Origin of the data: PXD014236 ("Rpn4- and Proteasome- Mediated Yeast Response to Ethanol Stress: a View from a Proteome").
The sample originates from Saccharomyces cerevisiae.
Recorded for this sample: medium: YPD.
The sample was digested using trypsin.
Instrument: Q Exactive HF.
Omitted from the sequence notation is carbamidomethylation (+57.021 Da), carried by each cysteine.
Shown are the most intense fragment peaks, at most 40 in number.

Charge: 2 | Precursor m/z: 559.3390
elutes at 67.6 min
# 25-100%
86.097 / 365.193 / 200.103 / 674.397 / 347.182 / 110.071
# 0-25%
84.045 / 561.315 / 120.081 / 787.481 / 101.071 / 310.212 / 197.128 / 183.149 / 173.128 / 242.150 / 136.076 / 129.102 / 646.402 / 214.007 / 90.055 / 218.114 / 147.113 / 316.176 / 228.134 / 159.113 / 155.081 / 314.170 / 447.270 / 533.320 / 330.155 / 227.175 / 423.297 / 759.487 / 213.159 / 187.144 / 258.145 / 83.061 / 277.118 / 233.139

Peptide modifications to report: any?
No, none to report.

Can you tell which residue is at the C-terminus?
Alanine [A].

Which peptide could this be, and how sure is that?
1. NIHPVIIIQA [0.99]

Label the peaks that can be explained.
84.045 immonium Q-NH3, 86.097 immonium L/I, 90.055 y(1)+, 101.071 immonium Q, 110.071 immonium H, 197.128 int(PV), 200.103 y(2)-H2O+, 213.159 int(VI), 218.114 y(2)+, 227.175 int(II), 228.134 b(2)+, 242.150 int(IQ), 310.212 int(PVI), 314.170 y(3)-NH3+, 347.182 b(3)-H2O+, 365.193 b(3)+, 423.297 int(PVII), 447.270 int(IHPV), 533.320 a(5)+, 561.315 b(5)+, 646.402 a(6)+, 674.397 b(6)+, 759.487 a(7)+, 787.481 b(7)+

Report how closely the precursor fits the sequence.
Theoretical m/z 559.3400; mass error -1.9 ppm.